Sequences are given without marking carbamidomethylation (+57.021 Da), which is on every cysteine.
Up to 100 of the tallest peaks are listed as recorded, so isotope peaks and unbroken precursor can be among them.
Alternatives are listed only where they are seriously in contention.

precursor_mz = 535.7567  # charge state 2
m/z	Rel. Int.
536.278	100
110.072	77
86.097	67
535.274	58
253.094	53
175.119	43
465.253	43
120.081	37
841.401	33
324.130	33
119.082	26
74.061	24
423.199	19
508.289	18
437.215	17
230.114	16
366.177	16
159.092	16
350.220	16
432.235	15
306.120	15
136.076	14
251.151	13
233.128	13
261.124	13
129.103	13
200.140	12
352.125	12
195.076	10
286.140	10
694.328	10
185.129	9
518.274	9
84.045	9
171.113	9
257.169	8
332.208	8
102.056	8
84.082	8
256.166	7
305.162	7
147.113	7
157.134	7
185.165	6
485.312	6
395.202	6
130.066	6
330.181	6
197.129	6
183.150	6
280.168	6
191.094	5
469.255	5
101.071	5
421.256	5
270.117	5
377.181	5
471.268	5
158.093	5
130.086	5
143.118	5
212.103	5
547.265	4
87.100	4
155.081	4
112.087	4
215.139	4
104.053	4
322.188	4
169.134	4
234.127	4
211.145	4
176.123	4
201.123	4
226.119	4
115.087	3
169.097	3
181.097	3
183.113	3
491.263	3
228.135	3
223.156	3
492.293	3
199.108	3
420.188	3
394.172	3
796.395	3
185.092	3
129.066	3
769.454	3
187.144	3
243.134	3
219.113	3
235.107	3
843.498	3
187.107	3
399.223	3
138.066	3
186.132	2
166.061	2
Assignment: TQFFDWAR (confidence 99%)
Monoisotopic mass: 1069.4981 Da
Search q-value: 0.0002
From protein: type I site-specific deoxyribonuclease (SRIMR7_20905, A0ABY3Z3S4)
Order not fixed by the main ion series: T1-Q2, W6-A7
Peak labels: a1 (74.061); imm(Q-NH3) (84.045); imm(Q) (101.071); imm(R-NH3) (112.087); imm(F) (120.081); y1-NH3 (158.093); imm(W) (159.092); y1 (175.119); y1 isotope (176.123); b2-H2O (212.103); b2 (230.114); b3 (377.181); y3 (432.235); y4 (547.265); y5 (694.328); y6 (841.401)

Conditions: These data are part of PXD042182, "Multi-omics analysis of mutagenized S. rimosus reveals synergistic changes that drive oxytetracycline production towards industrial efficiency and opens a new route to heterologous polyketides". Taxon: Streptomyces rimosus subsp. rimosus. Conditions of this sample: material: cells. Peptides were produced with trypsin as the protease. Instrument = Q Exactive HF. The peak lists were processed by MaxQuant, which moves fragments of known charge to their 1+ m/z.